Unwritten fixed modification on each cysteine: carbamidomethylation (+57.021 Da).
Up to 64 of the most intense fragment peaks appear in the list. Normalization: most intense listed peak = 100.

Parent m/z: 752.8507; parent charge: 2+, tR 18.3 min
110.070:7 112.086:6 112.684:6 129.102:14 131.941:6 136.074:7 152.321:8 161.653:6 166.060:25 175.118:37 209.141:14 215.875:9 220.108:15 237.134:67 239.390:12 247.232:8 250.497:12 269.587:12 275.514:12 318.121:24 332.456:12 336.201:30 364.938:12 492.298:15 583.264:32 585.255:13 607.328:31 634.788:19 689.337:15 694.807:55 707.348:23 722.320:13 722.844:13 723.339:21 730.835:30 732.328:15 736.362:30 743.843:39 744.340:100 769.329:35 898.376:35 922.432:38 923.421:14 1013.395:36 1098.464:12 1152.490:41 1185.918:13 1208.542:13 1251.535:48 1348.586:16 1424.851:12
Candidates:
  VHVRDEGEFTCR | 99%
Elemental formula: C62H97N21O21S; Explained intensity: 62%; Cleavages seen: 7 of 11; Observed mass: 1503.687 Da
Fragment ions: immonium H 110.070, immonium R-NH3 112.086, y(1) 175.118, a(2) 209.141, b(2) 237.134, y(2)-NH3 318.121, b(3) 336.201, b(4) 492.298, y(4) 583.264, y(9)++ 585.255, b(5) 607.328, y(10)++ 634.788, y(11)-NH3++ 694.807, b(6) 736.362, prec-H2O++ 743.843, prec-NH3++ 744.340, y(6) 769.329, y(7) 898.376, b(8) 922.432, y(8) 1013.395, y(10)-NH3 1251.535

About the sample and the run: Experimental condition: run type: standard. Fragmentation = HCD. Material: synthetic peptides.